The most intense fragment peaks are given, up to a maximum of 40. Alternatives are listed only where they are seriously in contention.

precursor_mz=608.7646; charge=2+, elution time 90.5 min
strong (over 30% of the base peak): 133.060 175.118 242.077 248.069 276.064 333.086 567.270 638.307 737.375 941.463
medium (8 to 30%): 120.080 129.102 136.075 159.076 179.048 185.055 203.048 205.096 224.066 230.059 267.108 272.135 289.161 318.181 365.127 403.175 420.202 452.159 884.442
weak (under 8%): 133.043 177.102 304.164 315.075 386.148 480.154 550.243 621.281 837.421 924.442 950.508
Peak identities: immonium F (120.080); immonium C(cam) (133.043); y1+ (175.118); int GF-CO (177.102); int GF (205.096); a2+ (248.069); y2-NH3+ (272.135); b2+ (276.064); y2+ (289.161); int GFV (304.164); b3-H2O+ (315.075); int FVA (318.181); b3+ (333.086); int C(+57.02)GF (365.127); y3-NH3+ (403.175); y3+ (420.202); a4+ (452.159); b4+ (480.154); y4-NH3+ (550.243); y4+ (567.270); y5-NH3+ (621.281); y5+ (638.307); y6+ (737.375); y7+ (884.442); y8-NH3+ (924.442); y8+ (941.463)
Ranked matches:
1) N(+0.98)C(+57.02)GFVAFMNR | 0.99
Molecular formula: C52H77N15O15S2
Theoretical neutral mass: 1215.5165 Da
Intensity explained: 70%
Backbone bonds with an ion: 8 of 9
Observed mass: 1215.515 Da

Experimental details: The study covers Homo sapiens and Mus musculus. Protease: trypsin. The instrument used was Orbitrap Exploris 480.